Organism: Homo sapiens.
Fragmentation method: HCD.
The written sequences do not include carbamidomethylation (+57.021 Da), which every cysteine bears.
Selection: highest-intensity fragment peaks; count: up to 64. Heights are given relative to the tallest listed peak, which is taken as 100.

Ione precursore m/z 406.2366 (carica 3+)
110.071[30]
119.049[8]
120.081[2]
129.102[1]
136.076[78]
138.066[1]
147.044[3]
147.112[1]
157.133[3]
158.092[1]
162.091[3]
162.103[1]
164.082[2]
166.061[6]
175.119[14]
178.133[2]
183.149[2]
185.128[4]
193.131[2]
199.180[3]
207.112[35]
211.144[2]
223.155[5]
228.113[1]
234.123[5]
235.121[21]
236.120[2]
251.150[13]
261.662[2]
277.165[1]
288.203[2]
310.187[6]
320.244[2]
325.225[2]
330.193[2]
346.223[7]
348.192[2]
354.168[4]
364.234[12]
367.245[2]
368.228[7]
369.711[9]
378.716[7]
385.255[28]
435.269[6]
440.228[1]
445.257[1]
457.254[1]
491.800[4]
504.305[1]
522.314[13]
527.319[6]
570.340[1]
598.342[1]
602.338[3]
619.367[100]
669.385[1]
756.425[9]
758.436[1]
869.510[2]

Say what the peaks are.
110.07 is imm. H; 136.08 is imm. Y; 157.13 is internal AL-CO; 158.09 is y1-NH3; 175.12 is y1; 183.15 is internal PL-CO; 185.13 is internal AL; 193.13 is y3++; 207.11 is a2; 211.14 is internal PL; 223.16 is internal LH-CO; 251.15 is internal LH; 261.66 is y4++; 288.20 is y2; 310.19 is y5++; 348.19 is b3; 364.23 is internal LLH; 367.25 is y3-H2O; 368.23 is y3-NH3; 378.72 is y6++; 385.26 is y3; 435.27 is internal ALLH; 445.26 is internal PHPL; 491.80 is y8++; 504.31 is y4-H2O; 522.31 is y4; 527.32 is y9++; 602.34 is y5-NH3; 619.37 is y5; 756.43 is y6; 869.51 is y7

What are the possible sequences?
#1 YALLHPHPLR, probability 0.99

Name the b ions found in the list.
b3.

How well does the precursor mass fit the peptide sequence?
Compared with the calculated m/z (406.2365), the error amounts to +0.3 ppm.

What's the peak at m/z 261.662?
Ion: y4++. m/z: 261.662. Corresponds to the last 4 residues (HPLR), charge 2+.